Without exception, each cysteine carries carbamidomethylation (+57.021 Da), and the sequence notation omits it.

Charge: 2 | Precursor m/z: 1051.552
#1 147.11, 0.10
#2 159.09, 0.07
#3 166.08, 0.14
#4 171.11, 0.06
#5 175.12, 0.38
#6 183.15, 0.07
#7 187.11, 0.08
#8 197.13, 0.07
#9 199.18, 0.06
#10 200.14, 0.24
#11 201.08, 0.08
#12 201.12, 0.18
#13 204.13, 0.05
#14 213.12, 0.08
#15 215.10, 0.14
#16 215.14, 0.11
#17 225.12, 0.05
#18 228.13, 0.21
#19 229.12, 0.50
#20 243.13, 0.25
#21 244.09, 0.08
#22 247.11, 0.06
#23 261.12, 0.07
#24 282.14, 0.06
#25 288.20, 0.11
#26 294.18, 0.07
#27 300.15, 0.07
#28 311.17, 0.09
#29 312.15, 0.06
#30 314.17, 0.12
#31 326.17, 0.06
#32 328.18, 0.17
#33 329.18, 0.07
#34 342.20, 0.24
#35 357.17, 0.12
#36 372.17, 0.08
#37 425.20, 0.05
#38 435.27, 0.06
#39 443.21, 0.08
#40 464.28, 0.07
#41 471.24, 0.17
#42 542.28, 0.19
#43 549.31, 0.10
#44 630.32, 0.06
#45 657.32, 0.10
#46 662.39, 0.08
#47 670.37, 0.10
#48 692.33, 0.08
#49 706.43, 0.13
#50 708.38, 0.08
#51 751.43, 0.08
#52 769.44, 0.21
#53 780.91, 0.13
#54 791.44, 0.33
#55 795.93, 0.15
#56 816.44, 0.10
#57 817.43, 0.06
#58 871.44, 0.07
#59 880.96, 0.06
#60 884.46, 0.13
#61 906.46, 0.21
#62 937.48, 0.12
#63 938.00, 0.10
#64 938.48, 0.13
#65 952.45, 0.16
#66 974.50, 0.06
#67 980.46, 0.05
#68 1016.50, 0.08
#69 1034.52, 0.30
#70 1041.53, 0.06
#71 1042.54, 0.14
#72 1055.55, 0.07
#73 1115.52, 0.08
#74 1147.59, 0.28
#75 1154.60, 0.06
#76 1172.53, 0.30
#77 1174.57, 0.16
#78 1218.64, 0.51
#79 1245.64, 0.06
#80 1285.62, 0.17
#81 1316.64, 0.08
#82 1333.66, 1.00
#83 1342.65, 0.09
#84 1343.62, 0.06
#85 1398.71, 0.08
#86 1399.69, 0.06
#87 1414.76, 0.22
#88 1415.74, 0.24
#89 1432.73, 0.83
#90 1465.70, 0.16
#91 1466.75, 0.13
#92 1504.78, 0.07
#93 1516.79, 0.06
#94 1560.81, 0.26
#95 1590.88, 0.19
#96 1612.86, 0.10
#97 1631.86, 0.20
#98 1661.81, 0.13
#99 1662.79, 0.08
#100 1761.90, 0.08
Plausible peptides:
1. VELEAKVDALQDEINFLR - fairly high
Chemical formula: C93H152N24O31
Intensity explained: 63%
Backbone bonds with an ion: 16 of 17
From protein: Keratin 4 (krt4, F1QK60)
Species: Danio rerio
Observed mass: 2101.089 Da
Interpreted peaks: y1 at 175.12; VD-CO internal at 187.11; AK internal at 200.14; EA internal at 201.08; a2 at 201.12; VD internal at 215.10; EL-CO internal at 215.14; EL-H2O internal at 225.12; IN internal at 228.13; b2 at 229.12; EL internal at 243.13; QD internal at 244.09; y2 at 288.20; DAL internal at 300.15; EAK-H2O internal at 311.17; LEA internal at 314.17; EAK internal at 329.18; b3 at 342.20; LQD internal at 357.17; ELE internal at 372.17; y3 at 435.27; ELEA internal at 443.21; b4 at 471.24; b5 at 542.28; y4 at 549.31; y5 at 662.39; b6 at 670.37; b7-H2O at 751.43; b7 at 769.44; y13++ at 780.91; y6 at 791.44; y14++ at 816.44; y15++ at 880.96; b8 at 884.46; y7 at 906.46; b9-NH3 at 938.48; y8-H2O at 1016.50; y8 at 1034.52; precursor-H2O++ at 1042.54; y9 at 1147.59; y10 at 1218.64; y11-NH3 at 1316.64; y11 at 1333.66; y12 at 1432.73; y13 at 1560.81; y14 at 1631.86

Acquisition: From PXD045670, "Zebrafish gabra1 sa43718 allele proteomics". The sample is from Danio rerio. Conditions of this sample: material: whole brain homogenate. Proteolysis: trypsin. Data acquired on Q Exactive.